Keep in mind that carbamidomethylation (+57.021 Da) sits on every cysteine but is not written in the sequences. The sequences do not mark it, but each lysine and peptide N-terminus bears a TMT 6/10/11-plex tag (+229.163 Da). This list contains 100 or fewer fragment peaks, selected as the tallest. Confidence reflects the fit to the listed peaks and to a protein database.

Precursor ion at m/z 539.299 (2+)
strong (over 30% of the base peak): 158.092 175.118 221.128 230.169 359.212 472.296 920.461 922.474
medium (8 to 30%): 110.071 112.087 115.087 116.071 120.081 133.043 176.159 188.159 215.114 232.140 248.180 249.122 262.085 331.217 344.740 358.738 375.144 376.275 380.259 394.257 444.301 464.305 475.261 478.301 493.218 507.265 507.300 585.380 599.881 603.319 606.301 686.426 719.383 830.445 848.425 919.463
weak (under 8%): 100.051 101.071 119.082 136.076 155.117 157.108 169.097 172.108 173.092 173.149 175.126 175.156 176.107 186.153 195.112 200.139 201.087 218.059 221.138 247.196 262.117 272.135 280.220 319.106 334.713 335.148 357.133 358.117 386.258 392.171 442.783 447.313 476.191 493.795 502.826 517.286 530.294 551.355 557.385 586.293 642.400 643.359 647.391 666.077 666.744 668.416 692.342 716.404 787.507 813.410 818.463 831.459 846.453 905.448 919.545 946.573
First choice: EILTCGR
Chance of being right: 99%
Modified residues: only the fixed ones
Calculated monoisotopic mass: 1076.5851 Da
Share of listed intensity explained: 44%
Cleavages seen: 6 of 6
Organism: Mus musculus
Residues whose order the peaks leave open: none
Peak annotations: 175.118 y_1+, 232.140 y_2+, 392.171 y_3+, 493.218 y_4+, 606.301 y_5+, 719.383 y_6+, 359.212 b_1+, 472.296 b_2+, 585.380 b_3+, 686.426 b_4+, 846.453 b_5+, 157.108 y_1-H2O+, 158.092 y_1-NH3+, 215.114 y_2-NH3+, 375.144 y_3-NH3+, 476.191 y_4-NH3+, 668.416 b_4-H2O+, 331.217 a_1+, 444.301 a_2+, 557.385 a_3+, 818.463 a_5+, 530.294 precursor-H2O++, 319.106 internal TCG, 112.087 R-NH3 immonium, 133.043 C(cam) immonium, 230.169 whole tag

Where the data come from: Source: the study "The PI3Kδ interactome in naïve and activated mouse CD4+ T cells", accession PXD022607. Sample source (organism): Mus musculus. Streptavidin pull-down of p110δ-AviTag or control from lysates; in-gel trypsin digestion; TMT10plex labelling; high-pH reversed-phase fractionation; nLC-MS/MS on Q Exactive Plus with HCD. Recorded for this sample: material: CD4+ T cell blasts; extract: streptavidin affinity purification; mixed: p110δ-AviTag vs control pull-down, unstimulated vs TCR-stimulated. The sample was digested using trypsin. MS2 spectra: HCD, acquired on Q Exactive Plus.